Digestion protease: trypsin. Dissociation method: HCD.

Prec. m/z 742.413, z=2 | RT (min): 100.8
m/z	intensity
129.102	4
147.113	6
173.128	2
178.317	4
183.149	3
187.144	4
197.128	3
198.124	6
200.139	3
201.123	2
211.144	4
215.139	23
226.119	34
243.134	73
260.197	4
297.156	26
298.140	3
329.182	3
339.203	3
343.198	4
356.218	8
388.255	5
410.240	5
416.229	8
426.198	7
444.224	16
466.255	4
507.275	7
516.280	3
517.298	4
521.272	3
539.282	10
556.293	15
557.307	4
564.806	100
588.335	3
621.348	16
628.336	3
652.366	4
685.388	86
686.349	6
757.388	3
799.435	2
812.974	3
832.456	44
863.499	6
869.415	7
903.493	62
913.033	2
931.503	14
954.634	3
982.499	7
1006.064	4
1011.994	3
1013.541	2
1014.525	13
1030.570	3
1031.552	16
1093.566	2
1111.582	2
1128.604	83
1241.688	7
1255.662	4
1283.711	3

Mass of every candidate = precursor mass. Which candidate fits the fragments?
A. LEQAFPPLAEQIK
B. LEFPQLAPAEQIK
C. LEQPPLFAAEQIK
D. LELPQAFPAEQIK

D fits best. Compare the matched b and y ions: 9 for A, 11 for B, 8 for C and 19 for D.

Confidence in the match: very high
Identified fragments: y1-H2O at 129.102 | y1 at 147.113 | int. LP-CO at 183.149 | int. PQ-CO at 198.124 | int. LP at 211.144 | a2 at 215.139 | int. PQ at 226.119 | b2 at 243.134 | y2 at 260.197 | int. PQA at 297.156 | int. PAE at 298.140 | int. LPQ at 339.203 | y6 2+ at 343.198 | b3 at 356.218 | y3 at 388.255 | int. LPQA at 410.240 | int. PAEQ at 426.198 | int. PQAF at 444.224 | y9-H2O 2+ at 507.275 | y9 2+ at 516.280 | y4 at 517.298 | int. PAEQI at 539.282 | y10-NH3 2+ at 556.293 | y10 2+ at 564.806 | y5 at 588.335 | y11 2+ at 621.348 | b6 at 652.366 | y6 at 685.388 | b7 at 799.435 | y7 at 832.456 | y8 at 903.493 | y9-H2O at 1013.541 | y9-NH3 at 1014.525 | y9 at 1031.552 | y10-NH3 at 1111.582 | y10 at 1128.604 | y11 at 1241.688